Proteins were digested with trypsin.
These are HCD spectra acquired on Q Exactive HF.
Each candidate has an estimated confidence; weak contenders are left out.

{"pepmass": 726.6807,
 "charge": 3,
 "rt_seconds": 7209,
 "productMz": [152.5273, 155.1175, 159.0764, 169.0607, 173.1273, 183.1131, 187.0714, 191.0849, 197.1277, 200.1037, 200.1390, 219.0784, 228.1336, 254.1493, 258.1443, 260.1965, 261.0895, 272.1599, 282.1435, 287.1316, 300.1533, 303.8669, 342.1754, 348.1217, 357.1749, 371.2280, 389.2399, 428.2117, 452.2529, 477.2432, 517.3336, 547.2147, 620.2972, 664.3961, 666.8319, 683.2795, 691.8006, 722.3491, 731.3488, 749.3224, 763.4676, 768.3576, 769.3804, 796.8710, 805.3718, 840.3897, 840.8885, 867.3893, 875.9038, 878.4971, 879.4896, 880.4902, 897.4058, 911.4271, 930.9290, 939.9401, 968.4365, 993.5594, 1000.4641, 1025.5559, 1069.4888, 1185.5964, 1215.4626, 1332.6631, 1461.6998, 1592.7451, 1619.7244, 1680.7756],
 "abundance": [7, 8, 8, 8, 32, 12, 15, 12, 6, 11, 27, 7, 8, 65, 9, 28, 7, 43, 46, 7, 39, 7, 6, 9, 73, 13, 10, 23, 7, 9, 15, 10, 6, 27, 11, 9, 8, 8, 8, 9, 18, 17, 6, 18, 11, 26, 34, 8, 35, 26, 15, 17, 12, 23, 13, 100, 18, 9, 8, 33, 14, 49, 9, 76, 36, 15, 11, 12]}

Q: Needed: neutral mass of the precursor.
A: Subtract 1.00728 from the m/z and multiply the result by 3: 2177.020 Da.

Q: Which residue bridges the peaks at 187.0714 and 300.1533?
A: For a gap of 113.0819, the match is leucine or isoleucine (L/I), with residue mass 113.0841.

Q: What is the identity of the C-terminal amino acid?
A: Lysine, K.

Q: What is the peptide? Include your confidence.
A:
1. [Acetyl]-GSIGAASMEFC[Carbamidomethyl]FDVFKELK | 0.99

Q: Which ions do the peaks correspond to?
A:
260.1965 y2
389.2399 y3
517.3336 y4
664.3961 y5
763.4676 y6
878.4971 y7
1025.5559 y8
1185.5964 y9
1332.6631 y10
666.8319 y10++
1461.6998 y11
731.3488 y11++
1592.7451 y12
796.8710 y12++
840.3897 y13++
875.9038 y14++
911.4271 y15++
939.9401 y16++
187.0714 b2
300.1533 b3
357.1749 b4
428.2117 b5
371.2280 y3-H2O
722.3491 y11-H2O++
867.3893 y14-NH3++
930.9290 y16-H2O++
169.0607 b2-H2O
282.1435 b3-H2O
159.0764 a2
272.1599 a3
191.0849 internal SM-CO
200.1037 internal GAA
219.0784 internal SM
258.1443 internal KE
261.0895 internal ME
287.1316 internal GAAS
348.1217 internal SME
840.8885 y13++ isotope

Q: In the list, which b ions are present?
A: b2, b3, b4 and b5.

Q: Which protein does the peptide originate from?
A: Ovalbumin (SERPINB14, P01012, Gallus gallus), residues 2 to 20; it is shared, with other genes numbering 2.

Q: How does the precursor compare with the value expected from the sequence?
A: We calculate m/z 726.6797, so the error is +1.4 ppm.

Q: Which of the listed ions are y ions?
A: y2, y3, y4, y5, y6, y7, y8, y9, y10, y11, y12, y13, y14, y15 and y16.